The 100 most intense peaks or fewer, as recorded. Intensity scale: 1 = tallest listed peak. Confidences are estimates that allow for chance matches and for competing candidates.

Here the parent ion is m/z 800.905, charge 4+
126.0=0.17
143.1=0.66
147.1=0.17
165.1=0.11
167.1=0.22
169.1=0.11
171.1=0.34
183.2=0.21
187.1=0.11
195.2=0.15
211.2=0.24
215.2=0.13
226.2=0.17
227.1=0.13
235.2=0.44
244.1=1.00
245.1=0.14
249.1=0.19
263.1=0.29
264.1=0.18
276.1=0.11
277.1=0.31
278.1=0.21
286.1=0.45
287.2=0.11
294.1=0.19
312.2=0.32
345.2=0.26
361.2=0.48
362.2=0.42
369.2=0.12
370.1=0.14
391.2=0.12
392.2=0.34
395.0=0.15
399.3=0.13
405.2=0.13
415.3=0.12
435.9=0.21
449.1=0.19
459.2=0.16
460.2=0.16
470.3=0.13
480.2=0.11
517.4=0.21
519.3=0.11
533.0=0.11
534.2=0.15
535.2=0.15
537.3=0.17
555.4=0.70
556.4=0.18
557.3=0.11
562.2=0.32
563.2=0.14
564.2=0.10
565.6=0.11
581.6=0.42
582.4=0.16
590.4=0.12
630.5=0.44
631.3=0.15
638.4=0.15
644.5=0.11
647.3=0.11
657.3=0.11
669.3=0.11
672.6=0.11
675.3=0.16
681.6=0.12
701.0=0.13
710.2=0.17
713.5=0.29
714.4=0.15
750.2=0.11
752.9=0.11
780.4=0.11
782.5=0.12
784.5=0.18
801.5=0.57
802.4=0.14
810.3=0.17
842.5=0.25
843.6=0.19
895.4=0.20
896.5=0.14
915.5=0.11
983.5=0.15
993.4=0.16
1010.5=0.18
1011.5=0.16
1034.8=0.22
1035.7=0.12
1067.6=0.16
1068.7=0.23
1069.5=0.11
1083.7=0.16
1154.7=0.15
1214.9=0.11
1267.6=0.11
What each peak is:
147.1	y1
244.1	y2
345.2	y3
555.4	y5
713.5	y7
842.5	y8
1010.5	y10
1067.6	y11
1154.7	y12
1267.6	y13
1034.8	y20^2
171.1	b2
286.1	b3
562.2	b5
675.3	b6
537.3	y5-H2O
638.4	y6-H2O
895.4	y9-H2O
657.3	b6-H2O
143.1	a2
405.2	a4
647.3	a6
534.2	a5 or y11^2
556.4	y5 isotope
563.2	b5 isotope
714.4	y7 isotope
Interpretation: GLDFEIPPPS[+79.9663]PPLNLHELSGPAEGTPLTPK
Estimated confidence: near certain, 98%
Competing matches: n/a
PTMs: phosphorylation on S10
Chemical formula: C143H223N34O47P
Theoretical neutral mass: 3199.5842 Da
Backbone bonds with an ion: 15 of 29
Observed mass: 3199.591 Da

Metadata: The sample under study is from Mus musculus. Measured on Orbitrap Fusion Lumos. Fragment m/z values are accurate only to about 0.5.